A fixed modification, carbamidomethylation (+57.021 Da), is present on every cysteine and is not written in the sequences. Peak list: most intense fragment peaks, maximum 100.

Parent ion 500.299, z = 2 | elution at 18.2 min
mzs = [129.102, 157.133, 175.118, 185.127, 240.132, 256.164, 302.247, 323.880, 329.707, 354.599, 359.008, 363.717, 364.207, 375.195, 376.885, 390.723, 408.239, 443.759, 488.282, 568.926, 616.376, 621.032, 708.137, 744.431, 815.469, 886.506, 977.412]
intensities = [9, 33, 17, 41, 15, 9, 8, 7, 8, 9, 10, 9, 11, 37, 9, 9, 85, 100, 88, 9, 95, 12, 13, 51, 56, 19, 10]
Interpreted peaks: 175.118 y1 +R; 375.195 y3 +AE; 488.282 y4 +L; 616.376 y5 +K; 744.431 y6 +Q; 815.469 y7 +A; 408.239 y7 2+; 886.506 y8 +A; 443.759 y8 2+; 185.127 b2 +LA; 256.164 b3 +A; 363.717 y6-H2O 2+; 364.207 y6-NH3 2+; 157.133 a2
Hits:
- LAAQKLAER [0.99]
Modified residues: none
Protein match: DNA-directed RNA polymerase II subunit GRINL1A (POLR2M, P0CAP2)
Location: 327-335
Taxon: Homo sapiens
Residues the ladder does not order: A7-E8

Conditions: This one is from Homo sapiens. The protein sample was treated with trypsin for digestion. Fragmentation was done with HCD.